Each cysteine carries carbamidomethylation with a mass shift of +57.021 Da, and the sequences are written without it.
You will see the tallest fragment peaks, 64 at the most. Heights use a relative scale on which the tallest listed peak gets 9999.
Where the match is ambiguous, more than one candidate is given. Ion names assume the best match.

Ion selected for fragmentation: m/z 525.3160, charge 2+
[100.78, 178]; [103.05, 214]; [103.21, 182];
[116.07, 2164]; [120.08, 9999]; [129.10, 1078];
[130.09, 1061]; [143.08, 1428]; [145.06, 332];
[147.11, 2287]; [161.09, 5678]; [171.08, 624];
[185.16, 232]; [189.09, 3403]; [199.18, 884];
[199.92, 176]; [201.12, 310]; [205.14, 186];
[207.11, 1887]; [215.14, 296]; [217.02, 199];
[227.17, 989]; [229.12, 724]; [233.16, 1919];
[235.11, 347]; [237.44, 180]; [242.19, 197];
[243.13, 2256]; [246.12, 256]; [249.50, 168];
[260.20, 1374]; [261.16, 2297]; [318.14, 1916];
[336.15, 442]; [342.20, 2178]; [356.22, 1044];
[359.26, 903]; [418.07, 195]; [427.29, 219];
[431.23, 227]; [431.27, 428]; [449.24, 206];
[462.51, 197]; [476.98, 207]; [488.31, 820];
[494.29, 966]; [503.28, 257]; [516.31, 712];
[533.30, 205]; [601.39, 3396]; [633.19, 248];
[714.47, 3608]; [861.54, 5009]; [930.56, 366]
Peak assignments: 147.11 [y1 +K], 260.20 [y2 +L], 488.31 [y4 +DI], 601.39 [y5 +L], 714.47 [y6 +I], 861.54 [y7 +F], 431.27 [y7++], 189.09 [b2 +TS], 336.15 [b3 +F], 449.24 [b4 +I], 129.10 [y1-H2O], 130.09 [y1-NH3], 242.19 [y2-H2O], 930.56 [y8-H2O], 171.08 [b2-H2O], 318.14 [b3-H2O], 431.23 [b4-H2O], 161.09 [a2], 516.31 [prec-H2O++], 199.18 [IL-CO internal], 201.12 [LD-CO internal], 207.11 [SF-CO internal], 227.17 [IL internal], 229.12 [LD internal], 233.16 [FI-CO internal], 235.11 [SF internal], 261.16 [FI internal], 342.20 [ILD internal], 120.08 [immonium F]
Top candidate: TSFILDILK
Conf.: fair
Observed mass: 1048.617 Da

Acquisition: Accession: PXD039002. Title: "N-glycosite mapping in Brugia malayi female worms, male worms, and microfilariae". The biological source of the sample is Brugia malayi. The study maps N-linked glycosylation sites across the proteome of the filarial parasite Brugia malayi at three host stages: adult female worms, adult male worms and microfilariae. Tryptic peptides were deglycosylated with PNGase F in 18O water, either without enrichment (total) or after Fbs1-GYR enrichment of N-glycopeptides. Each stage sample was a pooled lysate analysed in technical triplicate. Proteolysis was carried out with trypsin. Instrument and fragmentation method: Q Exactive, HCD.